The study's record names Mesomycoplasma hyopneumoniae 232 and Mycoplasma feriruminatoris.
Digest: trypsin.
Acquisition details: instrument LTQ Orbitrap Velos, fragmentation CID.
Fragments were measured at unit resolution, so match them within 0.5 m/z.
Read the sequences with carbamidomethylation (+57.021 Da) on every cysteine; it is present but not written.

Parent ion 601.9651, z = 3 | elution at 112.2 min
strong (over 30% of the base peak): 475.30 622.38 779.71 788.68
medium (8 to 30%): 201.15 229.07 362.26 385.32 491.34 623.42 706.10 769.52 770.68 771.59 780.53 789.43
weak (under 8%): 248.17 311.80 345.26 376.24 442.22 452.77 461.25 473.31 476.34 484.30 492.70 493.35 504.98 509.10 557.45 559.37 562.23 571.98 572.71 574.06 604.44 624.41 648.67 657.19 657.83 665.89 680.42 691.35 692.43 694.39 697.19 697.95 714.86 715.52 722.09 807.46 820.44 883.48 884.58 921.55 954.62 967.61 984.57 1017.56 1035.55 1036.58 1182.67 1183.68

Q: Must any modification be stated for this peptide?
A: No, there is none to report.

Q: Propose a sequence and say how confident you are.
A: DLFDLSETNFFLNTK (prob. 0.99)

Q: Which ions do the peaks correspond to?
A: 201.15: a2 | 229.07: b2 | 248.17: y2 | 345.26: y3-NH3 | 362.26: y3 | 376.24: b3 | 385.32: y6 2+ | 442.22: y7 2+ | 461.25: b8 2+ | 473.31: b4-H2O | 475.30: y4 | 476.34: y4 isotope | 491.34: b4 | 557.45: y9 2+ | 622.38: y5 | 623.42: y5 isotope | 691.35: b6 | 692.43: b6 isotope | 706.10: y12-H2O 2+ | 714.86: y12 2+ | 722.09: b12 2+ | 769.52: y6 | 788.68: y13 2+ | 820.44: b7 | 883.48: y7 | 884.58: y7 isotope | 921.55: b8 | 984.57: y8 | 1035.55: b9 | 1036.58: b9 isotope

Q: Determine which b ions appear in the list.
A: b2, b3, b4, b6, b7, b8, b9 and b12.

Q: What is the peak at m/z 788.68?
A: That's y13 2+ at m/z 788.68, in other words the last 13 residues (FDLSETNFFLNTK), charge 2+.

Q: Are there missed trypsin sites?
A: No.

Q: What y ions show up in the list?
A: y2, y3, y4, y5, y6, y7, y8, y9, y12 and y13.